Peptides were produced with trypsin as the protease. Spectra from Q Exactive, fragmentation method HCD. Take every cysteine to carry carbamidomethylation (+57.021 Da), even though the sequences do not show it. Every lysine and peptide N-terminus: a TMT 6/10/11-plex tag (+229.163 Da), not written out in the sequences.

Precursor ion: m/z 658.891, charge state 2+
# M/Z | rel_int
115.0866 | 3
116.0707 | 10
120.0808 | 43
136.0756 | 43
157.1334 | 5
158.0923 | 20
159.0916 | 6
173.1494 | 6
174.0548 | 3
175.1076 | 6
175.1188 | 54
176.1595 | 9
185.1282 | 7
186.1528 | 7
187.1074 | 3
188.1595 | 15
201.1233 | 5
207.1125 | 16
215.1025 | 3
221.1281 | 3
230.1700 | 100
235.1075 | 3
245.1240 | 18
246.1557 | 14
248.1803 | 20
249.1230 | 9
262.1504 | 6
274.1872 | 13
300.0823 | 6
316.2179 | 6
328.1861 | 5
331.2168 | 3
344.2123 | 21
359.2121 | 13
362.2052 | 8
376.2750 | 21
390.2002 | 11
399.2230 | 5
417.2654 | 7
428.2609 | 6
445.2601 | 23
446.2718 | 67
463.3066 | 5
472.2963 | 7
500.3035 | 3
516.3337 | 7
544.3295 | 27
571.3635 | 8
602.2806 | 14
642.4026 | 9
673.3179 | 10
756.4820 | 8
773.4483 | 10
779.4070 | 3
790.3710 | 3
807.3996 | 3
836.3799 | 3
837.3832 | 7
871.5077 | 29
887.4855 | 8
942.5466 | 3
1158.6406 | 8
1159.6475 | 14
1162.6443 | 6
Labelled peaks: 158.0923: y1-NH3, 175.1188: y1, 230.1700: whole tag, 245.1240: y2-NH3, 262.1504: y2, 316.2179: a1, 328.1861: int. LVD, 344.2123: b1, 399.2230: int. LVDA, 417.2654: a2, 428.2609: y4-H2O, 445.2601: b2, 446.2718: y4, 516.3337: a3, 544.3295: b3, 756.4820: b5, 773.4483: y7, 871.5077: b6, 942.5466: b7
Candidate: NTVLVDALSR
Confidence: 0.99
Close rivals: none
Formula: C54[13C]4H102N15[15N]O18
Monoisotopic mass: 1315.7663 Da
Backbone bonds with an ion: 8 of 9
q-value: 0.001
Order not fixed by the main ion series: L4-V5